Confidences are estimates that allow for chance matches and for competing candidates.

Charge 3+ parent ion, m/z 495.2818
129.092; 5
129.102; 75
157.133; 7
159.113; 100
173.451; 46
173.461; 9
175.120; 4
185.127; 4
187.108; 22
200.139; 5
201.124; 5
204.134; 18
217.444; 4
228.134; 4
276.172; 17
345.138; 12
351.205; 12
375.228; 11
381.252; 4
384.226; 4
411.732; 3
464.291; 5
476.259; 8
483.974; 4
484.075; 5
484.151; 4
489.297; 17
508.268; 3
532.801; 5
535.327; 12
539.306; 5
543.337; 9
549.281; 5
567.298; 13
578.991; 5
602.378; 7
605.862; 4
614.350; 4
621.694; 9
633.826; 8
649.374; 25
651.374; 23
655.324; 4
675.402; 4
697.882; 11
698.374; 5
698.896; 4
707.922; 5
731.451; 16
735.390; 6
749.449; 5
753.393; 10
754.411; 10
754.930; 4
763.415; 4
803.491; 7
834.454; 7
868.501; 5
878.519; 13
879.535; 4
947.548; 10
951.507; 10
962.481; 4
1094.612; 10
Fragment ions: 159.11 a2 | 187.11 b2 | 204.13 y2 | 351.21 y3 | 381.25 int(PVAL) | 464.29 y4 | 535.33 y5 | 605.86 y11 2+ | 649.37 y12 2+ | 698.90 y13 2+ | 731.45 y7 | 735.39 b7-H2O | 753.39 b7 | 878.52 y8
Putative peptide: SVSGFKFPVALFKG (very strong)
Modifications: none
Elemental formula: C73H110N16O17
Monoisotopic mass: 1482.8235 Da
Protein: Glycosyltransferase family 1 protein (ABID13_002330, A0ABV2FXF3)
Position in protein: 458-471
Organism: Enterocloster citroniae
Neutral mass: 1482.824 Da

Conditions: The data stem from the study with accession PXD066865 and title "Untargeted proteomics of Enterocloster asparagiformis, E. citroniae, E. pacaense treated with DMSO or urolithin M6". Digest: trypsin. Measurements were performed with Orbitrap Fusion as the instrument.